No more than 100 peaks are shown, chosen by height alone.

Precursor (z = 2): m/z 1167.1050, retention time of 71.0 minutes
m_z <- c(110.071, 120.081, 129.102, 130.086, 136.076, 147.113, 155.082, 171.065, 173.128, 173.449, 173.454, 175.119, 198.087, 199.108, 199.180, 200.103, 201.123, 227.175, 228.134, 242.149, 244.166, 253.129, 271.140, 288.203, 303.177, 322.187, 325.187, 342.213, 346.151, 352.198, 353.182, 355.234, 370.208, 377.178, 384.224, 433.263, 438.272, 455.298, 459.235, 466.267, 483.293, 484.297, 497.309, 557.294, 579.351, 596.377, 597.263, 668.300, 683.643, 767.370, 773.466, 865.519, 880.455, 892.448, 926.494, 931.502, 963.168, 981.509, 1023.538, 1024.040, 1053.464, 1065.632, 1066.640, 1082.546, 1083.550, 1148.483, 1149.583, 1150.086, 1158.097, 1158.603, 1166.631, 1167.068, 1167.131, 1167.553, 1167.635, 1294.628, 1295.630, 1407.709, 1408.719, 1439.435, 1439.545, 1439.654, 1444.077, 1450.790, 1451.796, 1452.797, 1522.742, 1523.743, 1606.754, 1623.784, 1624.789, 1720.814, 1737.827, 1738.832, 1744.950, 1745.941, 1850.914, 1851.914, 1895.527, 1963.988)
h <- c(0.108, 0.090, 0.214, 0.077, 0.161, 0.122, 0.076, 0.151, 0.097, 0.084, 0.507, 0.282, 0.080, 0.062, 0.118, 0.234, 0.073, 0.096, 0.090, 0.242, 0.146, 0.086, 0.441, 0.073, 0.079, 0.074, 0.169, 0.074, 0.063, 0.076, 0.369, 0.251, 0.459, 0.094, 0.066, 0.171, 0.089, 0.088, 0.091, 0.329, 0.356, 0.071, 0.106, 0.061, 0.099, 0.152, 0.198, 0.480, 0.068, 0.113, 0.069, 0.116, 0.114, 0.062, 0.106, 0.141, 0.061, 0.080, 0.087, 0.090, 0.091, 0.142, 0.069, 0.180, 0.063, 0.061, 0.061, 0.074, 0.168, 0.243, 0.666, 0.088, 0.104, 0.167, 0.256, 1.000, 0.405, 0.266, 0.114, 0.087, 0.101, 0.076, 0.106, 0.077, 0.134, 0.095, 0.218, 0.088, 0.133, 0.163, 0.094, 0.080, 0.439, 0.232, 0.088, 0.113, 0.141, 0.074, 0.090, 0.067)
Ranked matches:
- QAAVLINTDLPDTTLVAGYSDR 99%
PTMs: none
Monoisotopic mass: 2332.1911 Da
Mass error: +1.9 ppm
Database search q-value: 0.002
From protein: Outer membrane porin (SMUL_0926, A0AA86AMI0)
Protein's organism: Sulfurospirillum multivorans
Residues whose order the peaks leave open: Q1-A2, P11-D12, G18-Y19, S20-D21
Marked peaks: 1294.628 is y12 | 668.300 is y6 | 370.208 is b4 | 271.140 is b3 | 1737.827 is y16 | 1295.630 is y12 13C | 353.182 is b4-17 | 483.293 is b5 | 466.267 is b5-17 | 175.119 is y1 | 1407.709 is y13 | 355.234 is internal-AAVL | 1158.603 is prec-18^2 13C | 242.149 is internal-AAV | 200.103 is b2 | 1738.832 is y16 13C | 1522.742 is y14 | 597.263 is y5 | 1082.546 is y10 | 1158.097 is prec-18^2 | 1623.784 is y15 | 136.076 is imm(Y) | 596.377 is b6 | 1850.914 is y17 | 1606.754 is y15-17 | 199.180 is internal-LI-28 | 1408.719 is y13 13C | 880.455 is y8 | 767.370 is y7 | 926.494 is b9 | 579.351 is b6-17 | 227.175 is internal-LI | 1624.789 is y15 13C | 377.178 is y3 | 228.134 is internal-IN | 455.298 is a5 | 1523.743 is y14 13C | 253.129 is b3-18 | 981.509 is y9 | 1720.814 is y16-17 | 352.198 is b4-18 | 1851.914 is y17 13C | 342.213 is a4 | 484.297 is b5 13C | 1963.988 is y18 | 1083.550 is y10 13C

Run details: Species in the dataset: Sulfurospirillum multivorans and Sulfurospirillum cavolei NBRC 109482. Cleavage enzyme: trypsin. Which instrument and fragmentation? Orbitrap Fusion and HCD.